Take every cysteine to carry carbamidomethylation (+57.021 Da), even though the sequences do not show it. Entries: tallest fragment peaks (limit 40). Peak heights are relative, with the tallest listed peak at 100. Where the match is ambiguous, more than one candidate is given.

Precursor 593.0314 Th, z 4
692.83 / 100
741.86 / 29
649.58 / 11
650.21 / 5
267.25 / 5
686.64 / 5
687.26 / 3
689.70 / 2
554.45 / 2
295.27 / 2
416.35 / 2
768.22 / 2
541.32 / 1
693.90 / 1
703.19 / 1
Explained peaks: nothing assigned
Candidate: none found
Measured neutral mass: 2368.096 Da

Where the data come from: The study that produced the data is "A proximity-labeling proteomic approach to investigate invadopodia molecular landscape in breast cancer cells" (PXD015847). Organism of origin: Homo sapiens. BioID proximity biotinylation was used to map the in-cell neighbours of the invadopodia protein Tks5 in MDA-MB-231 breast cancer cells seeded on gelatin. Biotinylated proteins captured from cells expressing full-length Tks5-BirA*, PX-domain-deleted Tks5-BirA* (short form, not localized to invadopodia) or BirA* alone were compared by label-free quantification, with biological duplicates each injected three times. The sample: strain: MDA-MB-231; material: cells; extract: avidin pulldown of biotinylated proteins. Proteins were cut into peptides with trypsin. The instrument in this experiment was LTQ Orbitrap Velos. Fragment tolerance: 0.5 m/z.